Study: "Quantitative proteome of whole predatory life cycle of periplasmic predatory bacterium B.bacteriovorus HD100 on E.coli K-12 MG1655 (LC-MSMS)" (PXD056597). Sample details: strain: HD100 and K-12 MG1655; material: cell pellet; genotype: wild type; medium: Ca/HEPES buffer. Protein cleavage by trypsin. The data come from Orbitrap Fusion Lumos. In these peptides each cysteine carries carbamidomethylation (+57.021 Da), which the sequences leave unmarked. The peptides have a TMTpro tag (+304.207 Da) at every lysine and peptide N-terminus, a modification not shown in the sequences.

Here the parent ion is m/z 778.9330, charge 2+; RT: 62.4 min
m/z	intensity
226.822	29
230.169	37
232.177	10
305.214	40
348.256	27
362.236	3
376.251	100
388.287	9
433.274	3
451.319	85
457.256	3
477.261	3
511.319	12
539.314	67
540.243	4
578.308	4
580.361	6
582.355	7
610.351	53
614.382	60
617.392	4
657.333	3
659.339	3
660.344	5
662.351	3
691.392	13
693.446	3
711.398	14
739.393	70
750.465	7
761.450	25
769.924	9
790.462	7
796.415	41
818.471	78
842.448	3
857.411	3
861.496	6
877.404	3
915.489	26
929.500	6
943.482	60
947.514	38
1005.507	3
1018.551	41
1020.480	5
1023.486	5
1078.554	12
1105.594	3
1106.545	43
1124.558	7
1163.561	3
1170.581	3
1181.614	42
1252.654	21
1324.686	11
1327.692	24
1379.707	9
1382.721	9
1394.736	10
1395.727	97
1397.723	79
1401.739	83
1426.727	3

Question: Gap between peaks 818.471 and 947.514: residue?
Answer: The step is 129.043; glutamate (E) has residue mass 129.043 and matches it.

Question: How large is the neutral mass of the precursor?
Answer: M = (m/z − 1.00728) × 2 = 1555.851 Da.

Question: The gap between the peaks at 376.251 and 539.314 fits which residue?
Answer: Delta = 163.063; match: tyrosine (Y) (residue mass 163.063).

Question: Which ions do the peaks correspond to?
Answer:
y1: 451.319
y2: 614.382
y3: 761.450
y4: 818.471
y5: 947.514
y6: 1018.551
y7: 1181.614
b1: 376.251
b2: 539.314
b3: 610.351
b4: 739.393
b5: 796.415
b6: 943.482
b7: 1106.545
y5-H2O: 929.500
a1: 348.256
a2: 511.319
a3: 582.355
a4: 711.398
a6: 915.489
a7: 1078.554
precursor-H2O++: 769.924
tag ion: 305.214

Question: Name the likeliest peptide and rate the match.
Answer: AYAEGFYK
Conf.: 99%
Alternatives: -

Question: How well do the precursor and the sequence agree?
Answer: The theoretical m/z is 778.9339, which gives an error of -1.1 ppm.

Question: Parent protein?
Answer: Acetyl-CoA acyltransferase (Bd2070, Q6MLE2), residues 211 to 218.

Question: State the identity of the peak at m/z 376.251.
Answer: The peak at m/z 376.251 is assigned to b1, which represents the first residue (A), charge 1+.